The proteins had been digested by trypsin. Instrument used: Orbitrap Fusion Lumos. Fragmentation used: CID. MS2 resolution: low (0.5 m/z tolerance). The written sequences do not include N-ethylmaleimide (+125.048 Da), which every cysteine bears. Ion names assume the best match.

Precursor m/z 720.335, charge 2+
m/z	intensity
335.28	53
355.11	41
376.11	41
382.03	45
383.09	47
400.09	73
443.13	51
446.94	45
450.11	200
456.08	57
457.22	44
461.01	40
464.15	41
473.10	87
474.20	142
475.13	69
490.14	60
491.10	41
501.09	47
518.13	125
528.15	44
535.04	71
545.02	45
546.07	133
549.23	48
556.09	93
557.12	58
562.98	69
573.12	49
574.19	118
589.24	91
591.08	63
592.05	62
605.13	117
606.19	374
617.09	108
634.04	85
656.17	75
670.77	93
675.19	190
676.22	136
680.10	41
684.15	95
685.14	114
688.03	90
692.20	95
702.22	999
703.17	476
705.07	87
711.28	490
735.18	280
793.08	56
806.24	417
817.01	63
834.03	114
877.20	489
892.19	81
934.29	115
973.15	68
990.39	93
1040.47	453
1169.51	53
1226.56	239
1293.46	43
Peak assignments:
* 450.11 = y4
* 549.23 = y5 +V
* 606.19 = y6 +G
* 735.18 = y7 +E
* 806.24 = y8 +A
* 877.20 = y9 +A
* 1040.47 = y10 +Y
* 1169.51 = y11 +E
* 1226.56 = y12 +G
* 670.77 = y13++ +N
* 400.09 = b4
* 562.98 = b5 +Y
* 634.04 = b6 +A
* 705.07 = b7 +A
* 834.03 = b8 +E
* 990.39 = b10 +GV
* 1293.46 = b13 +DST
* 589.24 = y6-NH3
* 382.03 = b4-H2O
* 383.09 = b4-NH3
* 545.02 = b5-H2O
* 546.07 = b5-NH3
* 617.09 = b6-NH3
* 688.03 = b7-NH3
* 535.04 = a5
* 711.28 = prec-H2O++
ID: VNGEYAAEGVDSTK
ID confidence: 99%
Chemical formula: C60H94N16O25
Share of listed intensity explained: 51%
Bonds covered: 11 of 13
Neutral mass: 1438.655 Da
Specificity: one end was not made by the enzyme
Residues whose order the peaks leave open: D11-T13